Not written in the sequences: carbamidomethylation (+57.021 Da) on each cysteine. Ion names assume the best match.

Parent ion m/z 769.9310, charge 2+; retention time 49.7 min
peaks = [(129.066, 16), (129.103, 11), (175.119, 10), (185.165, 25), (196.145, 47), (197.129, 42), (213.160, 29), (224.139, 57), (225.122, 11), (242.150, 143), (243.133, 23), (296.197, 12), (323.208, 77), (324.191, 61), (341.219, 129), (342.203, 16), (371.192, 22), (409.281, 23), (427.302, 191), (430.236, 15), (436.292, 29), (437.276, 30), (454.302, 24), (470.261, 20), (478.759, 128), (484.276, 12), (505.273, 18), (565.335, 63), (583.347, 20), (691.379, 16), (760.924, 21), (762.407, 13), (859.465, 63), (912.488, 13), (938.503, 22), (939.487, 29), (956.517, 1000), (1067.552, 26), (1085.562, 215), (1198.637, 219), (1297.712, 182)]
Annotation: 175.119: y1 +R; 505.273: y5; 691.379: y7 +SV; 762.407: y8 +A; 859.465: y9 +P; 430.236: y9²⁺; 956.517: y10 +P; 478.759: y10²⁺; 1085.562: y11 +E; 1198.637: y12 +I; 1297.712: y13 +V; 242.150: b2 +QI; 341.219: b3 +V; 454.302: b4 +I; 583.347: b5 +E; 938.503: y10-H2O; 939.487: y10-NH3; 1067.552: y11-H2O; 224.139: b2-H2O; 225.122: b2-NH3; 323.208: b3-H2O; 324.191: b3-NH3; 436.292: b4-H2O; 437.276: b4-NH3; 565.335: b5-H2O; 760.924: precursor-H2O²⁺; 185.165: internal-IV-CO; 213.160: internal-IV; 243.133: internal-IE; 342.203: internal-VIE
Candidate peptides:
1) QIVIEPPASVGTTAR - 99%
Modified residues: none
Calculated mass: 1537.8464 Da
Share of listed intensity explained: 87%
Bonds covered: 9 of 14
Protein match: Uncharacterized protein (SMACR_04591, A0A8S9A4V3)
Protein positions: 13-27
Protein's organism: Sordaria macrospora
Cleavage: one end was not made by the enzyme
Order taken from the database: Q1-I2, S9-V10, G11-A14

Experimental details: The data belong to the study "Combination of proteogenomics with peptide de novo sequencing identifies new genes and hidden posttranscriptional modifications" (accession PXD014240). The sample was sourced from Sordaria macrospora. The protein sample was treated with trypsin for digestion.